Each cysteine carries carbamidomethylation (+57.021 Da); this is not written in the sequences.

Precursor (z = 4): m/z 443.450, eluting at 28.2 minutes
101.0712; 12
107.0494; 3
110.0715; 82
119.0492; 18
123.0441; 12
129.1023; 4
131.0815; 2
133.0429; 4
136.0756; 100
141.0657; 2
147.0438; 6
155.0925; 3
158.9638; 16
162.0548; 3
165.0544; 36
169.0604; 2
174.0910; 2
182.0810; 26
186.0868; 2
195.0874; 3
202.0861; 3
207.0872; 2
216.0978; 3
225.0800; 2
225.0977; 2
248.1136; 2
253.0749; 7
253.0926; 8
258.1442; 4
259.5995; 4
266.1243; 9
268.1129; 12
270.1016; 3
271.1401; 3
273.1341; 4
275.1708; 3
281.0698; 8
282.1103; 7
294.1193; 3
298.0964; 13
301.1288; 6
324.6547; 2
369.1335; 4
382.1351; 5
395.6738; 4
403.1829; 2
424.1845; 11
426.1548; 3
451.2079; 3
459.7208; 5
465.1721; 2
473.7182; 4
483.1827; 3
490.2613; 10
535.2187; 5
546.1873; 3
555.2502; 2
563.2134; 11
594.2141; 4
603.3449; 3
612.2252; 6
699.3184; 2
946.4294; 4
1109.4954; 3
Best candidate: CHAGHLNGVYHQGGTY
Confidence: 99%
Lower-ranked matches: none in contention
PTMs: only the fixed ones | Molecular formula: C76H107N25O23S | Monoisotopic mass: 1769.7692 Da | Cleavages seen: 9 of 15 | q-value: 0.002
Peak labels:
- Imm-Q, 101.07
- Imm-H, 110.07
- a1, 133.04
- Imm-Y, 136.08
- y1, 182.08
- int QG, 186.09
- int GH, 195.09
- int GGT, 216.10
- int HQ, 266.12
- a2, 270.10
- int NGV, 271.14
- int YH-CO, 273.13
- b5^2, 282.11
- b2, 298.10
- int YH, 301.13
- b3, 369.13
- b7^2, 395.67
- int HAGH, 403.18
- b8^2, 424.18
- b4, 426.15
- b9^2, 473.72
- a5, 535.22
- b10^2, 555.25
- b5, 563.21
- b9, 946.43
- b10, 1109.50

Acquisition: Material from Mus musculus was analysed. Conditions of this sample: strain: CD1; material: plasma; extract: heparin-bound fraction; health: normal pancreas. Proteins were proteolysed with trypsin. MS used: Q Exactive.